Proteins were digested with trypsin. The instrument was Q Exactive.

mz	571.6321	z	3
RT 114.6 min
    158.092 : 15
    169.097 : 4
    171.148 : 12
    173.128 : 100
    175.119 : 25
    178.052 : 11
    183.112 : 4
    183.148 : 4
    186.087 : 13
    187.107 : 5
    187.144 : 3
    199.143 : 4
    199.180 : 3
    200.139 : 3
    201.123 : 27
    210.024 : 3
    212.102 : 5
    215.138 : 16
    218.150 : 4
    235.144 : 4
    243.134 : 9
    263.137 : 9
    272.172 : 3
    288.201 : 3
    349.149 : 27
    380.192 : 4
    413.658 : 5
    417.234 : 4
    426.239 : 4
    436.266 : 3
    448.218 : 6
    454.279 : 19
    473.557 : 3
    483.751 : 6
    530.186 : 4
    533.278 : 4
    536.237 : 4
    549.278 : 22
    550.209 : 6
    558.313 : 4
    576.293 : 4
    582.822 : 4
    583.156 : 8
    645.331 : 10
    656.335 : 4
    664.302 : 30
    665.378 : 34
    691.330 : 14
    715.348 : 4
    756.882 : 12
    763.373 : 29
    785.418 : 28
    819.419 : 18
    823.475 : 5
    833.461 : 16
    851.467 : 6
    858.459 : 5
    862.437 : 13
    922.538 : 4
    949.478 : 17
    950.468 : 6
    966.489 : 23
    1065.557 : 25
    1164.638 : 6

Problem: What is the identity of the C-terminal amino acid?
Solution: Lysine, symbol K.

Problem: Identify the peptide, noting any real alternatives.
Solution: SINAYVVFKDESAAAK - 0.99

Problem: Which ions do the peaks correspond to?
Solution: 173.13 is a2+, 201.12 is b2+, 349.15 is NAY internal, 1065.56 is y10+, 966.49 is y9+, 819.42 is y8+, 949.48 is y9-NH3+, 691.33 is y7+, 756.88 is y14++, 448.22 is NAYV internal, 1164.64 is y11+, 483.75 is y9++, 582.82 is y11++, 218.15 is y2+, 183.11 is b2-H2O+, 576.29 is y6+, 533.28 is y10++, 200.14 is y2-H2O+

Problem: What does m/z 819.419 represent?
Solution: It is y8+ at m/z 819.419: the last 8 residues (KDESAAAK), charge 1+.

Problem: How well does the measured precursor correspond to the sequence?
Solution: Using the theoretical m/z of 571.6333, one obtains an error of -2.1 ppm.

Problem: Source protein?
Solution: RNA-binding protein 34 (Rbm34, Q8C5L7), residues 247 to 262.

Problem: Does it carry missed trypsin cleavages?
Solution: The missed-cleavage count is 1, with no cut after K9.